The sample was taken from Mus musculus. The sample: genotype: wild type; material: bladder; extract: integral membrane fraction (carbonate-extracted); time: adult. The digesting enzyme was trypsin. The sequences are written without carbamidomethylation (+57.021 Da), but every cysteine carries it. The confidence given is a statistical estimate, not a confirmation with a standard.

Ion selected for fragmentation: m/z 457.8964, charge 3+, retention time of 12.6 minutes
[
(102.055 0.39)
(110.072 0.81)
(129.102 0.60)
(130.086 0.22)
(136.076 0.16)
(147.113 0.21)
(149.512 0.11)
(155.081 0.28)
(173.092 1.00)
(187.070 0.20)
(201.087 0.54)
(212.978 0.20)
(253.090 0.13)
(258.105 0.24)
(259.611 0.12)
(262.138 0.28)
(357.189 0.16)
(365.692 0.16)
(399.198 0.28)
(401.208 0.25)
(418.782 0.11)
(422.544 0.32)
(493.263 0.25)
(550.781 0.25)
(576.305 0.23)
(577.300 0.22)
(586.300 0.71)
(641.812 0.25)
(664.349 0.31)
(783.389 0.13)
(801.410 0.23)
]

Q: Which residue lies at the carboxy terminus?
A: K = lysine.

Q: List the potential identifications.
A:
#1 AEADALHHKHDK (prob. 99%)

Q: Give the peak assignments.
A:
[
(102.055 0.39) Imm-E
(110.072 0.81) Imm-H
(129.102 0.60) y1-H2O
(130.086 0.22) y1-NH3
(136.076 0.16) ?
(147.113 0.21) y1
(149.512 0.11) ?
(155.081 0.28) ?
(173.092 1.00) a2
(187.070 0.20) internal AD
(201.087 0.54) b2
(212.978 0.20) ?
(253.090 0.13) internal HD
(258.105 0.24) internal ADA
(259.611 0.12) ?
(262.138 0.28) y2
(357.189 0.16) ?
(365.692 0.16) ?
(399.198 0.28) y3
(401.208 0.25) y6^2
(418.782 0.11) ?
(422.544 0.32) ?
(493.263 0.25) y8^2
(550.781 0.25) y9^2
(576.305 0.23) ?
(577.300 0.22) y10-H2O^2
(586.300 0.71) y10^2
(641.812 0.25) y11-H2O^2
(664.349 0.31) y5
(783.389 0.13) ?
(801.410 0.23) y6
]

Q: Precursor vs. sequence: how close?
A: m/z calculated: 457.8970. Resulting error: -1.3 ppm.

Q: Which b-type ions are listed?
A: b2.